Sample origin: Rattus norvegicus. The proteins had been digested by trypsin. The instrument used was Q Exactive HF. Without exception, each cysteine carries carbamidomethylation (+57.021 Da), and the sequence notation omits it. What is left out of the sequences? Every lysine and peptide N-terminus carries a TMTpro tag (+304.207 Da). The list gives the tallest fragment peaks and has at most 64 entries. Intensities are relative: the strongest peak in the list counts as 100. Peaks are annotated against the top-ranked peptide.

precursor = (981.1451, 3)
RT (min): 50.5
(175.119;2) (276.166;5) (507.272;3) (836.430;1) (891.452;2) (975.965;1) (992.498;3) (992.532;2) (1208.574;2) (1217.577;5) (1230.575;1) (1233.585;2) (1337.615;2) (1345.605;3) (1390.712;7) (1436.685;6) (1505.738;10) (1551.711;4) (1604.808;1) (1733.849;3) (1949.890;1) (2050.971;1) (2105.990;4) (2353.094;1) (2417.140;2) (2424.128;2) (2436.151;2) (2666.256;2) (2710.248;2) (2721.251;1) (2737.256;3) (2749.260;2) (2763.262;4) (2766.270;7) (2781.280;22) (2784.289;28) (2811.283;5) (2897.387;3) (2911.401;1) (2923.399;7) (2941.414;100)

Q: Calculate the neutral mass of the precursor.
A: Evaluating 3 × (m/z − 1.00728) gives 2940.413 Da.

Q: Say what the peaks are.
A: y1 +R at 175.12, y2 +T at 276.17, y9 at 891.45, y10 +T at 992.50, y12 +SE at 1208.57, y13 +E at 1337.62, y14 +V at 1436.69, y15 +D at 1551.71, y20 at 2105.99, b2 +SD at 507.27, b5 +ISE at 836.43, b6 +R at 992.53, b10 at 1390.71, b11 +D at 1505.74, b12 +V at 1604.81, b13 +E at 1733.85, b16 +SET at 2050.97, b20 at 2353.09, b21 +A at 2424.13, b23 +LE at 2666.26, y23-H2O at 2417.14, parent at 2941.41

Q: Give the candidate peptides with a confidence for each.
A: SDISERPSVDDVESETGSTGALETR, probability 99%

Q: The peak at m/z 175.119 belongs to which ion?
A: m/z 175.119 corresponds to y1, i.e. the last residue (R), charge 1+.

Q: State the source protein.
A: C2CD2-like (C2cd2l, F7EUW3), residues 608 to 632.

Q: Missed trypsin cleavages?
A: Zero missed sites.

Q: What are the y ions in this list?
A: y1, y2, y9, y10, y12, y13, y14, y15 and y20.